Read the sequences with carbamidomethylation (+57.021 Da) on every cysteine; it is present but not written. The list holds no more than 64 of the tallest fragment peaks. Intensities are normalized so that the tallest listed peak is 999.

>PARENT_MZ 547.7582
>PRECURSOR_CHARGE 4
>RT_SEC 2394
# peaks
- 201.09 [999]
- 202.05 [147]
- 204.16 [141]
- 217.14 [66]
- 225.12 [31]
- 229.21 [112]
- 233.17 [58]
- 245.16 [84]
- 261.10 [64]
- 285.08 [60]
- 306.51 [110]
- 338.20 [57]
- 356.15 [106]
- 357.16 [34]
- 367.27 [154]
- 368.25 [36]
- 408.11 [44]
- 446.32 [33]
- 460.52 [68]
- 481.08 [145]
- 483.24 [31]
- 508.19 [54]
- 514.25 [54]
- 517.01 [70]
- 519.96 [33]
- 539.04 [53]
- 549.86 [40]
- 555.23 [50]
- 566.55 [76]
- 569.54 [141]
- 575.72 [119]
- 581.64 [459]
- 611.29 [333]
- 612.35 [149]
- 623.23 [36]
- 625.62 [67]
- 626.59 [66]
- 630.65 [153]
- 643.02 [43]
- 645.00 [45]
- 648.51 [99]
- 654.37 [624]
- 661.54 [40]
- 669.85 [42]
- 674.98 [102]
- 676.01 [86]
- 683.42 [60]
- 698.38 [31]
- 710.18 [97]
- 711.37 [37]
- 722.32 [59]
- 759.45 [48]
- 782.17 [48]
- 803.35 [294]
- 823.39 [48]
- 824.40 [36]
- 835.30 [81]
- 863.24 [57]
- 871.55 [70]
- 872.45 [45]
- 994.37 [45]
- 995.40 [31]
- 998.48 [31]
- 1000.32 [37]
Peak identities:
204.16,y2
367.27,y3
514.25,y4
611.29,y5
306.51,y5²⁺
710.18,y6
823.39,y7
481.08,y8²⁺
759.45,y12²⁺
803.35,y13²⁺
871.55,y14²⁺
581.64,y14³⁺
630.65,y15³⁺
654.37,y16³⁺
229.21,b2
683.42,b11²⁺
201.09,a2
368.25,y3 M+1
612.35,y5 M+1
711.37,y6 M+1
Rank 1: DIAFHSMCEHHLVPFYGK
Confidence: confident
PTMs: only the fixed ones
Monoisotopic mass: 2187.0030 Da
Explained intensity: 61%
Cleavages seen: 12 of 17
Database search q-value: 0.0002
Protein's organism: Bacillus subtilis
Measured neutral mass: 2187.004 Da

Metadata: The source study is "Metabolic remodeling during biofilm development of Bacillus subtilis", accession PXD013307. This one is from Bacillus subtilis subsp. subtilis NCIB 3610 = ATCC 6051 = DSM 10. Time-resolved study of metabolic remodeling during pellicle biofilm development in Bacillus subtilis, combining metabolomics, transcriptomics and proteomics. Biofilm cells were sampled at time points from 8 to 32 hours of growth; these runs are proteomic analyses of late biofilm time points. The sample: strain: NCIB 3610; material: pellicle biofilm cells; time: 28 h. The digesting enzyme was trypsin. Which fragmentation method? HCD. Fragments were measured at unit resolution, so match them within 0.5 m/z.